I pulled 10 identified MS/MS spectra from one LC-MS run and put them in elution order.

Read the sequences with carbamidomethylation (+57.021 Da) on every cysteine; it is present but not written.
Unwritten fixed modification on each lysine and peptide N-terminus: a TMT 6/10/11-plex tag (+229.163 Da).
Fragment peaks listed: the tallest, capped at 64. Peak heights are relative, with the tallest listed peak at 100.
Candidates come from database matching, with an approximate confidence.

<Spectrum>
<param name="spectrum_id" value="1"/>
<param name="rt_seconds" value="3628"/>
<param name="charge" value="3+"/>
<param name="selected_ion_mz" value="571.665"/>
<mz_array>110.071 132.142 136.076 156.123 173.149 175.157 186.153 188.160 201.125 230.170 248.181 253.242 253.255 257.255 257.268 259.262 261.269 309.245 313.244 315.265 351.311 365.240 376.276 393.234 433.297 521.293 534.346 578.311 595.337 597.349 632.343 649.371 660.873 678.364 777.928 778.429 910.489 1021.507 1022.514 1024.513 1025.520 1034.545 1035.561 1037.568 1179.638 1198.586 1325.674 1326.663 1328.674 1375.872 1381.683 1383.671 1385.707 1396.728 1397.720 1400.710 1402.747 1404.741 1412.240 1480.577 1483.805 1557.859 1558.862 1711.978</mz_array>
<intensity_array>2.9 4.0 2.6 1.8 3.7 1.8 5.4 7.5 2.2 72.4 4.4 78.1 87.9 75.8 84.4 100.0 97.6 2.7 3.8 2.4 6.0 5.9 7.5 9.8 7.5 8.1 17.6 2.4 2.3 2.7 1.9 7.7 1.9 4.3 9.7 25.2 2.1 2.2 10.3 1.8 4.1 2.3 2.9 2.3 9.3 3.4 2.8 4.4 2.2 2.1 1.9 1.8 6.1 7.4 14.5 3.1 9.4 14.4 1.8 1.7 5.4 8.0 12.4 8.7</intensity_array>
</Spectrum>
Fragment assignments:
m/z 376.276: y1
m/z 433.297: y2
m/z 534.346: y3
m/z 649.371: y4
m/z 660.873: y8(2+)
m/z 393.234: b1
m/z 521.293: b2
m/z 578.311: b3
m/z 1179.638: b6
m/z 632.343: y4-17
m/z 365.240: a1
m/z 136.076: Y immonium
m/z 230.170: tag ion
What it could be:
1. YQGKEDTGK | 90%
PTMs: only the fixed ones; Elemental formula: C67[13C]12H128N15[15N]3O23; Backbone bonds with an ion: 7 of 8; Protein: Protein RER1 (MGAL_10B005565, A0A8B6EP27)

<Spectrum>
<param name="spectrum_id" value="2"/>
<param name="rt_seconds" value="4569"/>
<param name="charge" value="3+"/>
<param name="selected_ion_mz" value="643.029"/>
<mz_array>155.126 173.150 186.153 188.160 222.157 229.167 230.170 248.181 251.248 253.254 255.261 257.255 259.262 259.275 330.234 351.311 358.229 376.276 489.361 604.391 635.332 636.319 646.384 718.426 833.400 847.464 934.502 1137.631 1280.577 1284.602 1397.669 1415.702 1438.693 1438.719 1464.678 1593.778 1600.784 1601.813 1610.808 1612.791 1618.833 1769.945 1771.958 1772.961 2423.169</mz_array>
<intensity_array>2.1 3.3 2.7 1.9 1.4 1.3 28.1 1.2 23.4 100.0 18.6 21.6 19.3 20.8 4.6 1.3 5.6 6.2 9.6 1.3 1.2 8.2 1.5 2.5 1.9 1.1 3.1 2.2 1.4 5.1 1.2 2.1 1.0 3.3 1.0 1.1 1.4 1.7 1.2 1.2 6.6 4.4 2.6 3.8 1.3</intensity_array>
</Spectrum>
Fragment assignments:
m/z 376.276: y1
m/z 489.361: y2
m/z 604.391: y3
m/z 718.426: y4
m/z 847.464: y5
m/z 934.502: y6
m/z 646.384: y7(2+)
m/z 358.229: b1
m/z 636.319: b3
m/z 1438.719: b8
m/z 330.234: a1
m/z 230.170: tag ion
What it could be:
1. QYDKSENDLK | 90%
PTMs: only the fixed ones; Elemental formula: C76[13C]12H142N17[15N]3O27; Backbone bonds with an ion: 8 of 9; Protein: 26S proteasome regulatory subunit T4 (MGAL_10B060207, A0A8B6G690)

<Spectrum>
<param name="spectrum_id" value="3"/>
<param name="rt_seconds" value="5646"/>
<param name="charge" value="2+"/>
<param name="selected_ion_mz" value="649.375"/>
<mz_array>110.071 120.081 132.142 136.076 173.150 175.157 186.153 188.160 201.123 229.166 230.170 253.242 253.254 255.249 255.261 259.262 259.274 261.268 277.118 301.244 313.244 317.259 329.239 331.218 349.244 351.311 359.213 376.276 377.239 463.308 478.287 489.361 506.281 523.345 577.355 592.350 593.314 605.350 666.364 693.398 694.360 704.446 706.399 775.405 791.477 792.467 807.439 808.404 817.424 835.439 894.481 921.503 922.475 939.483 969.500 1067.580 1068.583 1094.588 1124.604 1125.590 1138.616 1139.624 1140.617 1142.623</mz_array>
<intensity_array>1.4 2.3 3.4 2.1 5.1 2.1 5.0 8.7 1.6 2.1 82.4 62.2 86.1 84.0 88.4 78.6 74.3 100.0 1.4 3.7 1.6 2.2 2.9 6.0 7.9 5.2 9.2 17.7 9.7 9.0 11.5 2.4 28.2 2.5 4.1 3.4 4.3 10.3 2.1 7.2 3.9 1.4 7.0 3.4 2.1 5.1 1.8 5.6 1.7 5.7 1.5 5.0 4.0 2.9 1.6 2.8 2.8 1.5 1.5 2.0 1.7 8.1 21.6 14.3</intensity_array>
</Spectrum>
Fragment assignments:
m/z 376.276: y1
m/z 463.308: y2
m/z 592.350: y3
m/z 693.398: y4
m/z 792.467: y5
m/z 921.503: y6
m/z 377.239: b1
m/z 506.281: b2
m/z 605.350: b3
m/z 706.399: b4
m/z 835.439: b5
m/z 922.475: b6
m/z 817.424: b5-18
m/z 349.244: a1
m/z 478.287: a2
m/z 577.355: a3
m/z 894.481: a6
m/z 120.081: F immonium
m/z 230.170: tag ion
What it could be:
1. FEVTESK | 90%
PTMs: only the fixed ones; Elemental formula: C53[13C]8H98N10[15N]2O18; Backbone bonds with an ion: 6 of 6; Protein: Iron-binding zinc finger CDGSH type domain-containing protein (MGAL_10B089103, A0A8B6GLU3)

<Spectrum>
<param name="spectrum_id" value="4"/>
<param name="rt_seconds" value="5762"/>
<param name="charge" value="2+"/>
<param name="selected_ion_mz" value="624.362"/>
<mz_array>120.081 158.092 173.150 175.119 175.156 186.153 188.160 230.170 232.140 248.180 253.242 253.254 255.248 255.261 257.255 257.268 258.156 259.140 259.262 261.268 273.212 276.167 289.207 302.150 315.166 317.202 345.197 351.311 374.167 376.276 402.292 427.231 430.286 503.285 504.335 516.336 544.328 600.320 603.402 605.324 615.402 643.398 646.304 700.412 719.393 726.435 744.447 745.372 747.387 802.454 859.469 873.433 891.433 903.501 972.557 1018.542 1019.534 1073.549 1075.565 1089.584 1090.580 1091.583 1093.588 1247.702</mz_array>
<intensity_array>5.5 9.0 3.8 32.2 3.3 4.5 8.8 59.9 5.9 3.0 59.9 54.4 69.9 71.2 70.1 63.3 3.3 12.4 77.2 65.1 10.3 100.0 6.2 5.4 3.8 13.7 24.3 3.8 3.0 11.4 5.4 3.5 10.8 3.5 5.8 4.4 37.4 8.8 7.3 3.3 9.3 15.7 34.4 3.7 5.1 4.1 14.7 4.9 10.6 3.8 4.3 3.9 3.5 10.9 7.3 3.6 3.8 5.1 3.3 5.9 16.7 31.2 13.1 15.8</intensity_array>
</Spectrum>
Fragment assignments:
m/z 175.119: y1
m/z 276.167: y2
m/z 605.324: y5
m/z 317.202: b1
m/z 430.286: b2
m/z 544.328: b3
m/z 643.398: b4
m/z 744.447: b5
m/z 972.557: b7
m/z 158.092: y1-17
m/z 258.156: y2-18
m/z 259.140: y2-17
m/z 374.167: y3-17
m/z 726.435: b5-18
m/z 289.207: a1
m/z 402.292: a2
m/z 516.336: a3
m/z 615.402: a4
m/z 315.166: int(NVT)
m/z 230.170: tag ion
What it could be:
1. SLNVTIDTR | 99%
PTMs: only the fixed ones; Elemental formula: C50[13C]4H95N14[15N]O18; Backbone bonds with an ion: 7 of 8; Protein: Filamin (MGAL_10B000650, A0A8B6DL76)

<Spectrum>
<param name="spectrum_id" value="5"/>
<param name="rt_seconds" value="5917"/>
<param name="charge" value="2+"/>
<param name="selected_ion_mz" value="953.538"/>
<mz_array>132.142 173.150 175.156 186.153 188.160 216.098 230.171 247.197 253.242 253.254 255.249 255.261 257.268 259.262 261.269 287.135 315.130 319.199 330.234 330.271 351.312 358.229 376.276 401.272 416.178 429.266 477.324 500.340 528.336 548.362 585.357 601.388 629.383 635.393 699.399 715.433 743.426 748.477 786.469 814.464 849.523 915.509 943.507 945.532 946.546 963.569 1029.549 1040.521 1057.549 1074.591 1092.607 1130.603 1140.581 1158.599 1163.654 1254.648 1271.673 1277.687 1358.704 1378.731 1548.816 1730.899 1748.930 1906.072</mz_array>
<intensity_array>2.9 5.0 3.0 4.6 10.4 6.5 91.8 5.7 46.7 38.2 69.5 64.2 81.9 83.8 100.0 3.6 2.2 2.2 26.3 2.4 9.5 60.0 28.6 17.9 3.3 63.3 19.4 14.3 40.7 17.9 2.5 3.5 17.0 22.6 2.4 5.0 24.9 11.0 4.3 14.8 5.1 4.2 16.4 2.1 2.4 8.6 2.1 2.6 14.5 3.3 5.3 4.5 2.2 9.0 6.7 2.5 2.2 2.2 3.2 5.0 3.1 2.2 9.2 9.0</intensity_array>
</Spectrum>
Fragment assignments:
m/z 376.276: y1
m/z 477.324: y2
m/z 548.362: y3
m/z 635.393: y4
m/z 748.477: y5
m/z 849.523: y6
m/z 963.569: y7
m/z 1092.607: y8
m/z 1163.654: y9
m/z 1277.687: y10
m/z 1378.731: y11
m/z 358.229: b1
m/z 429.266: b2
m/z 528.336: b3
m/z 629.383: b4
m/z 743.426: b5
m/z 814.464: b6
m/z 943.507: b7
m/z 1057.549: b8
m/z 1158.599: b9
m/z 1271.673: b10
m/z 1358.704: b11
m/z 946.546: y7-17
m/z 1074.591: y8-18
m/z 1040.521: b8-17
m/z 1140.581: b9-18
m/z 1254.648: b10-17
m/z 330.234: a1
m/z 401.272: a2
m/z 500.340: a3
m/z 601.388: a4
m/z 715.433: a5
m/z 786.469: a6
m/z 915.509: a7
m/z 1029.549: a8
m/z 1130.603: a9
m/z 1906.072: precursor
m/z 216.098: int(TN)
m/z 287.135: int(TNA)
m/z 315.130: int(NAE)
m/z 416.178: int(TNAE)
m/z 230.171: tag ion
What it could be:
1. QAVTNAENTLSATK | 99%
PTMs: only the fixed ones; Elemental formula: C75[13C]8H142N20[15N]2O28; Backbone bonds with an ion: 13 of 13; Protein: Molecular chaperone DnaK (MGAL_10B029984, A0A8B6FW92)

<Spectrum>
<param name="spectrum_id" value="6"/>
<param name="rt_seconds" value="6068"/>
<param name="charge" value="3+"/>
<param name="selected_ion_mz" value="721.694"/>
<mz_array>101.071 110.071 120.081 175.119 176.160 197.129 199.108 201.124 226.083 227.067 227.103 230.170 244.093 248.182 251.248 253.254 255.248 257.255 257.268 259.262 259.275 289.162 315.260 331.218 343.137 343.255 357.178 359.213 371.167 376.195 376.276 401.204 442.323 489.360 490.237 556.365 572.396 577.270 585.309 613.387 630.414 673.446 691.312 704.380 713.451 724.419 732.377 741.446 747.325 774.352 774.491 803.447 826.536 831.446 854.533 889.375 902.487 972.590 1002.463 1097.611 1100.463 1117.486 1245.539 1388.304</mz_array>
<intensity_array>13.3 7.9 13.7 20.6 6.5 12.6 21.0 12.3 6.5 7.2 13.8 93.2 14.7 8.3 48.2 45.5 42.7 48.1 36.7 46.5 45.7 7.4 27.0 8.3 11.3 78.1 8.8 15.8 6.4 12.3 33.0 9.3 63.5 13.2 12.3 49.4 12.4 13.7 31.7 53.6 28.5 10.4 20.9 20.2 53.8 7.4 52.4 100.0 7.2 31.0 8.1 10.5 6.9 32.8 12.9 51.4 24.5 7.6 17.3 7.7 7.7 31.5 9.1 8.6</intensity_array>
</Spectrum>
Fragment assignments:
m/z 175.119: y1
m/z 289.162: y2
m/z 376.195: y3
m/z 490.237: y4
m/z 577.270: y5
m/z 691.312: y6
m/z 343.255: b1
m/z 442.323: b2
m/z 556.365: b3
m/z 613.387: b4
m/z 741.446: b5
m/z 854.533: b6
m/z 1097.611: b8
m/z 774.352: y7-64
m/z 889.375: y8-64
m/z 1002.463: y9-64
m/z 1117.486: y10-64
m/z 1245.539: y11-64
m/z 724.419: b5-17
m/z 315.260: a1
m/z 713.451: a5
m/z 826.536: a6
m/z 357.178: int(LQD)
m/z 101.071: Q immonium
m/z 230.170: tag ion
What it could be:
1. IVNGQLQDIDM(ox)NSNSNR | 99%
PTMs: oxidation on M11; Elemental formula: C84[13C]4H148N27[15N]O33S; Backbone bonds with an ion: 13 of 16; Protein: Hemicentin (MGAL_10B047027, A0A8B6FU41)

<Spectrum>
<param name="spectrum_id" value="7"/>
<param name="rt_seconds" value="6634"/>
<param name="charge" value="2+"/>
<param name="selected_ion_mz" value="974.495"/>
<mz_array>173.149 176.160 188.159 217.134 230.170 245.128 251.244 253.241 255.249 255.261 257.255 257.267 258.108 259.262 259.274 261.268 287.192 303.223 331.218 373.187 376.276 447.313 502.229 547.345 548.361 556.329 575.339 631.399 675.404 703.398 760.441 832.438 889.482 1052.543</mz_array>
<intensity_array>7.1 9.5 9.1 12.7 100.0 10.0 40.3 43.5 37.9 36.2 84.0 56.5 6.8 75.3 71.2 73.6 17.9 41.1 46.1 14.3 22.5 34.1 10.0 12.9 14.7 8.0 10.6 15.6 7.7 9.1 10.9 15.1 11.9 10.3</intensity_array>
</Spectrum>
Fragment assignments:
m/z 376.276: y1
m/z 447.313: y2
m/z 548.361: y3
m/z 331.218: b1
m/z 575.339: b3
m/z 703.398: b4
m/z 832.438: b5
m/z 631.399: y4-64
m/z 760.441: y5-64
m/z 889.482: y6-64
m/z 1052.543: y7-64
m/z 303.223: a1
m/z 547.345: a3
m/z 675.404: a4
m/z 373.187: int(PFQ)
m/z 502.229: int(PFQE)
m/z 230.170: tag ion
What it could be:
1. TPFQEYEEM(ox)TAK | 99%
PTMs: oxidation on M9; Elemental formula: C81[13C]8H136N16[15N]2O28S; Backbone bonds with an ion: 7 of 11; Protein: VWFD domain-containing protein (MGAL_10B092382A, A0A8B6HNF8)

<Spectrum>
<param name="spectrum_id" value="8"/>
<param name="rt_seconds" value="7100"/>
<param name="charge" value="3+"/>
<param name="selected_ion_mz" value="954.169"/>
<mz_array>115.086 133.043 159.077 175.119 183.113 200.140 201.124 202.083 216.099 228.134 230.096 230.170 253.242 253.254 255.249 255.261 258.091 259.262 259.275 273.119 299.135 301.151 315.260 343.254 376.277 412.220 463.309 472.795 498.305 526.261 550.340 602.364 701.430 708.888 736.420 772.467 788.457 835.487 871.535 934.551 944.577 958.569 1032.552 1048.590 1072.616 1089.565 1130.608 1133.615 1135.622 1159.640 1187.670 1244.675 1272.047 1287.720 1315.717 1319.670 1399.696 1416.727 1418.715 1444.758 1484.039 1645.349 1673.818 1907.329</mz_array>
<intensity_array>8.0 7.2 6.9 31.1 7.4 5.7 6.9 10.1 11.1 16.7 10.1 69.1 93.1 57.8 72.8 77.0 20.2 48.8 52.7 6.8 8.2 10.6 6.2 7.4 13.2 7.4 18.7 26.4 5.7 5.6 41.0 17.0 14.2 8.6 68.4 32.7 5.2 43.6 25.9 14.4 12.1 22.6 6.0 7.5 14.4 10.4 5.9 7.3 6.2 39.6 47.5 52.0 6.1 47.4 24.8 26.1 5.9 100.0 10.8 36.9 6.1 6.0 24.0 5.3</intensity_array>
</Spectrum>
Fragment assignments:
m/z 175.119: y1
m/z 602.364: y5
m/z 701.430: y6
m/z 772.467: y7
m/z 871.535: y8
m/z 958.569: y9
m/z 1072.616: y10
m/z 1159.640: y11
m/z 1319.670: y12
m/z 1416.727: y13
m/z 1673.818: y16
m/z 343.254: b1
m/z 944.577: b4
m/z 472.795: b4(2+)
m/z 1187.670: b6
m/z 1244.675: b7
m/z 1315.717: b8
m/z 1444.758: b9
m/z 498.305: y4-17
m/z 1399.696: y13-17
m/z 315.260: a1
m/z 301.151: int(NSV)
m/z 133.043: C(cam) immonium
m/z 230.170: tag ion
What it could be:
1. LKEDQDGAEPCSNSVAVSNLLR | 99%
PTMs: only the fixed ones; Elemental formula: C114[13C]8H204N32[15N]2O42S; Backbone bonds with an ion: 15 of 21; Protein: Uncharacterized protein (MGAL_10B023995, A0A8B6CJB1)

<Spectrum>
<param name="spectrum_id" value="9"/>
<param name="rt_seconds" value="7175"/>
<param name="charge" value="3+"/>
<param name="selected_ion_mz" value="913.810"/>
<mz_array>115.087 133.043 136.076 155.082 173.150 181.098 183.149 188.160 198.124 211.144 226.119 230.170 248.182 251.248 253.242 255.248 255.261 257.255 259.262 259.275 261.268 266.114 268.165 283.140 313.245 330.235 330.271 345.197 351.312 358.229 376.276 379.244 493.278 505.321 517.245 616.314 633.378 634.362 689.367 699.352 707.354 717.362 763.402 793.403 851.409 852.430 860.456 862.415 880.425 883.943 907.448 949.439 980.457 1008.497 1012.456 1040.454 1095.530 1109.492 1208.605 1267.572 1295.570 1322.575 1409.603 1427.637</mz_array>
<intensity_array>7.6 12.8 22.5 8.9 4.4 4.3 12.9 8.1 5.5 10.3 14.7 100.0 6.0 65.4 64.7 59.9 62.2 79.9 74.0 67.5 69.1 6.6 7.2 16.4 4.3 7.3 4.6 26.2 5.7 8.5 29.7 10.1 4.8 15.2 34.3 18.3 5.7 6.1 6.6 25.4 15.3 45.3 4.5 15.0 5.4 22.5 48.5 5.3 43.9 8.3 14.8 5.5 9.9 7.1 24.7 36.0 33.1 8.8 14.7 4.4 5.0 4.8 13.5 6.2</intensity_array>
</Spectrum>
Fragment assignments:
m/z 376.276: y1
m/z 505.321: y2
m/z 634.362: y3
m/z 763.402: y4
m/z 860.456: y5
m/z 358.229: b2
m/z 707.354: b5
m/z 851.409: b7
m/z 980.457: b8
m/z 1109.492: b9
m/z 1295.570: b10
m/z 1409.603: b11
m/z 883.943: b12(2+)
m/z 330.235: a2
m/z 1267.572: a10
m/z 230.170: tag ion
What it could be:
1. GAFSDGSEEWNKIPEEEK | 90%
PTMs: only the fixed ones; Elemental formula: C113[13C]12H190N25[15N]3O40; Backbone bonds with an ion: 13 of 17; Protein: Calpain-5 (MGAL_10B035565, A0A8B6C5I5)

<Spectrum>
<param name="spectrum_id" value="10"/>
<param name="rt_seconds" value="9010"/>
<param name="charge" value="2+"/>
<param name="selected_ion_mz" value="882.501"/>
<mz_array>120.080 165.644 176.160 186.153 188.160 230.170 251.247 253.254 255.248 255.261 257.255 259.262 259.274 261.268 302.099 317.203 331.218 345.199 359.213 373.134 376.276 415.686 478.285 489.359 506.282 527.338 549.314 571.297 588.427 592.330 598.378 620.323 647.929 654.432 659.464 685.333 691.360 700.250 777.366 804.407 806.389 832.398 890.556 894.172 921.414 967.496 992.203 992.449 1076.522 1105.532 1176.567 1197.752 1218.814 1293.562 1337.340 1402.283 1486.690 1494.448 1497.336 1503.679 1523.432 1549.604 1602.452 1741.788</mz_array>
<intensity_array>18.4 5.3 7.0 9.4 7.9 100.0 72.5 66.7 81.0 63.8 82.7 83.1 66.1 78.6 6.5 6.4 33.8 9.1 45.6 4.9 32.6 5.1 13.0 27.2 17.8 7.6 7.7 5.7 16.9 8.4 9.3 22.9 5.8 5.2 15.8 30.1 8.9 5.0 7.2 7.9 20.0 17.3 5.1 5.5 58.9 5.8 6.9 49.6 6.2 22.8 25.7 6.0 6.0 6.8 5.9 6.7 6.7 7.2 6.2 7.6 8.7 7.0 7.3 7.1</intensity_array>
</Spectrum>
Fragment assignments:
m/z 376.276: y1
m/z 489.359: y2
m/z 588.427: y3
m/z 659.464: y4
m/z 359.213: b1
m/z 506.282: b2
m/z 620.323: b3
m/z 691.360: b4
m/z 806.389: b5
m/z 921.414: b6
m/z 992.449: b7
m/z 1105.532: b8
m/z 1176.567: b9
m/z 331.218: a1
m/z 478.285: a2
m/z 592.330: a3
m/z 302.099: int(ADD)
m/z 373.134: int(ADDA)
m/z 120.080: F immonium
m/z 230.170: tag ion
What it could be:
1. EFNADDAIAVLK | 99%
PTMs: only the fixed ones; Elemental formula: C74[13C]8H132N16[15N]2O24; Backbone bonds with an ion: 11 of 11; Protein: Heterogeneous nuclear ribonucleoprotein R (MGAL_10B033442, A0A8B6EPK5)

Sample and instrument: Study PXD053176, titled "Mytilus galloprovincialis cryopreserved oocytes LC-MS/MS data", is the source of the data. Sample from Mytilus galloprovincialis. Conditions of this sample: material: oocytes; multiplexed conditions: seawater control, DMSO 1.5 M, ethylene glycol 1.5 M, each cryoprotectant with flash freezing or monitored slow freezing; fraction: 4. Digestion of the proteins employed trypsin. Instrument: LTQ Orbitrap Elite.